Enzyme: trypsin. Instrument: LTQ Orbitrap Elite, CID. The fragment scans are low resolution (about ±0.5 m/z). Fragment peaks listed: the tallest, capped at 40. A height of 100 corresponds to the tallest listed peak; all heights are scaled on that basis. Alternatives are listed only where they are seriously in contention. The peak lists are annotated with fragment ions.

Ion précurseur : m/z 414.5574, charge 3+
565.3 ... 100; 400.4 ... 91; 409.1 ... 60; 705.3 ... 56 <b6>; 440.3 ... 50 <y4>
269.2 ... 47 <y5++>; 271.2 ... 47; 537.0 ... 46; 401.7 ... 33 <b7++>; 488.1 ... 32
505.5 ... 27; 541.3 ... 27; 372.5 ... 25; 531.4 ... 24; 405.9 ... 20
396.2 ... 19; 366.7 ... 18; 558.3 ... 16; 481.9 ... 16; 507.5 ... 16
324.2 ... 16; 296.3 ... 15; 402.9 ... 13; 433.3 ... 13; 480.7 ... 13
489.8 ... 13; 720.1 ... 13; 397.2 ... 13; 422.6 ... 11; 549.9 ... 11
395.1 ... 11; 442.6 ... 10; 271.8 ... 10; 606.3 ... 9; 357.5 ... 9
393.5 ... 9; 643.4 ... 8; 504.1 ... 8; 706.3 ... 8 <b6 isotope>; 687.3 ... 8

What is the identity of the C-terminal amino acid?
R (arginine).

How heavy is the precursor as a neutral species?
A neutral mass of 1240.650 Da follows from (m/z − 1.00728) × 3.

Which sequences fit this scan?
FDLTDIPPAPR
Reliability: 99%
Alternative assignments: none